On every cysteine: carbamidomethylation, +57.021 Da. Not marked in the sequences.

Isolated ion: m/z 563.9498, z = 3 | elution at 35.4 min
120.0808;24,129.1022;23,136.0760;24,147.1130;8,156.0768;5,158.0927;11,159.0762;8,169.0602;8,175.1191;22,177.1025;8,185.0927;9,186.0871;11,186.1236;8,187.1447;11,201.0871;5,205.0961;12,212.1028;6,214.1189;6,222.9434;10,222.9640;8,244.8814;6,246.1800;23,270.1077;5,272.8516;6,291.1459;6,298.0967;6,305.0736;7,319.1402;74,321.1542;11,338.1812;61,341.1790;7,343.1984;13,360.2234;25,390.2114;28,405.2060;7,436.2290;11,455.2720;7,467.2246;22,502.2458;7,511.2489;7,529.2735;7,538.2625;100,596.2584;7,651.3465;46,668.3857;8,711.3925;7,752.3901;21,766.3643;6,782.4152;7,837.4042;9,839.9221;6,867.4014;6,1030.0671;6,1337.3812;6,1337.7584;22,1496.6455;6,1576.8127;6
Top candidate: GQLHCIGATTLAEYR, probability 99%
Modifications: only the fixed ones
Error: -1.7 ppm
Bond coverage: 11 of 14
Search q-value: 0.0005
Protein match: Clp R domain-containing protein (SMACR_08097, A0A8S8ZQW4)
Position in protein: 325-339
Marked peaks:
538.2625,y4
338.1812,y2
651.3465,y5
136.0760,Y immonium
175.1191,y1
467.2246,y3
752.3901,y6
343.1984,internal-IGAT
436.2290,b4
321.1542,y2-NH3
186.0871,b2
158.0927,a2
837.4042,b8
169.0602,b2-NH3
511.2489,b10-H2O^2+
596.2584,b5
766.3643,b7
298.0967,internal-HC
201.0871,internal-AE

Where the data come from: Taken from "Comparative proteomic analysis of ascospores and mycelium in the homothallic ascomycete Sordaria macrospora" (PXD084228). The specimen is from Sordaria macrospora. Conditions of this sample: genotype: wild type; medium: SWG medium. Digested with trypsin. Instrument = Q Exactive HF; fragmentation = HCD.